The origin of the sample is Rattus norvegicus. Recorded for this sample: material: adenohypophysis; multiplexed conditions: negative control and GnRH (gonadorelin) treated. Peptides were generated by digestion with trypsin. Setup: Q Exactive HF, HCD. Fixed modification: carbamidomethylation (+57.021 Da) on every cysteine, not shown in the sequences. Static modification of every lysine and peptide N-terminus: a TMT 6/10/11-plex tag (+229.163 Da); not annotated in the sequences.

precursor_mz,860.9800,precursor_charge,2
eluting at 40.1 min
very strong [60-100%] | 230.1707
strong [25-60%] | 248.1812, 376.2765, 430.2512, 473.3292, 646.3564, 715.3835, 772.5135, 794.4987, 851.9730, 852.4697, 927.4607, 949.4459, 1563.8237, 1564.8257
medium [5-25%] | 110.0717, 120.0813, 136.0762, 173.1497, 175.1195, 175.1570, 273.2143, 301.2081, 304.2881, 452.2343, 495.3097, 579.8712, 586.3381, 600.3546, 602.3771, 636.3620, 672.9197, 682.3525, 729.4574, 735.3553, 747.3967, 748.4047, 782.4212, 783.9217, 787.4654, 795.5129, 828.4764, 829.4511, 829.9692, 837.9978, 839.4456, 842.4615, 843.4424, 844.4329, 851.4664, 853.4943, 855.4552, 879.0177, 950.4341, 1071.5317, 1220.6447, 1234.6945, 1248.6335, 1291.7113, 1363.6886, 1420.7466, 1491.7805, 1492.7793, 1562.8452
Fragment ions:
376.2765  y1 +K
473.3292  y2 +P
772.5135  y5 +VSL
1234.6945  y9
1291.7113  y10 +G
646.3564  y10++
1420.7466  y11 +E
301.2081  b1 +A
430.2512  b2 +E
949.4459  b7
1248.6335  b10 +VSL
273.2143  a1
851.9730  precursor-H2O++
852.4697  precursor-NH3++
230.1707  tag ion
Rank 1: AEGPEVDVSLPK with a sodium ion in place of a proton (+21.982 Da) (unlocalised) (prob. 0.90)
Precursor neutral mass: 1719.945 Da